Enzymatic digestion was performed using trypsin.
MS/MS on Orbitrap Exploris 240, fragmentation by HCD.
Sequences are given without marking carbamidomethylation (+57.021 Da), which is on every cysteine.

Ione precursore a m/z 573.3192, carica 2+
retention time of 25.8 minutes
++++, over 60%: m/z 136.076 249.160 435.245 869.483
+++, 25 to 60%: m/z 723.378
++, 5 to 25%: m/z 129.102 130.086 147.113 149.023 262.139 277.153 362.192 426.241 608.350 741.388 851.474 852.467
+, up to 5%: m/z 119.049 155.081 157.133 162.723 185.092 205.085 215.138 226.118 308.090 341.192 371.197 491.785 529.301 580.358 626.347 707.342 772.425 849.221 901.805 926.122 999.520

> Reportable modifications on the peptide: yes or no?
Negative.

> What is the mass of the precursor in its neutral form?
The calculation (m/z − 1.00728) × 2 returns 1144.624 Da.

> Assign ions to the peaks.
y1 +K 147.113, y2 +D 262.139, y5 +GPL 529.301, y7 +SR 772.425, y8 +P 869.483, y8²⁺ 435.245, y9²⁺ +I 491.785, b2 +YI 277.153, b9 999.520, y1-H2O 129.102, y1-NH3 130.086, y8-H2O 851.474, y8-NH3 852.467, y8-H2O²⁺ 426.241, a2 249.160, GP internal 155.081, PS internal 185.092, PSR internal 341.192, PSRGPL internal 608.350, immonium Y 136.076

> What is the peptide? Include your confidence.
YIPSRGPLDK
Posterior probability: 99%
Other candidates: none close

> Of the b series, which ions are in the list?
b2 and b9.